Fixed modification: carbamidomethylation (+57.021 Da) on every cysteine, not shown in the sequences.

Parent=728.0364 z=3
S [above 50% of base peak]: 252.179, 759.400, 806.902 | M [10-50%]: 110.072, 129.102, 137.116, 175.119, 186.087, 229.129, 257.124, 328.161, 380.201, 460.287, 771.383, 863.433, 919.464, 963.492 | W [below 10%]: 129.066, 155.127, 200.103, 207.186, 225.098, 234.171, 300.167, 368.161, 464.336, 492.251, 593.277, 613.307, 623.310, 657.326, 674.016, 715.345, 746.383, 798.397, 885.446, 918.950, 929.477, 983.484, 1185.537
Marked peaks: imm. H 110.072; b2 129.066; y1 175.119; b3 186.087; int(AQ) 200.103; int(SH) 225.098; a4 229.129; b4 257.124; a5 300.167; b5 328.161; y7(2+) 380.201; y4 460.287; y9(2+) 492.251; y11(2+) 593.277; b8-17 623.310; y12(2+) 657.326; y7 759.400; y14(2+) 771.383; y15-17(2+) 798.397; y15(2+) 806.902; y16(2+) 863.433; y17-17(2+) 918.950; y9 983.484; y11 1185.537
Peptide matches:
- AGGAAQLALDKSDSHPSDALTR via the M+1 peak (90%)
Modified residues: none
Molecular formula: C90H149N29O34
Monoisotopic mass: 2180.0822 Da
Explained intensity: 68%
Backbone bonds with an ion: 13 of 21
Source protein: Very long-chain specific acyl-CoA dehydrogenase, mitochondrial (ACADVL, P49748)
Location: 41-62
Organism: Homo sapiens

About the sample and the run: Taxonomy: Homo sapiens. The sample: strain: MCF-7; material: cell lysate; method: SILAC, Q Exactive; silac pair: MCF-7 vs MCF-7 control. Peptides were fragmented with HCD.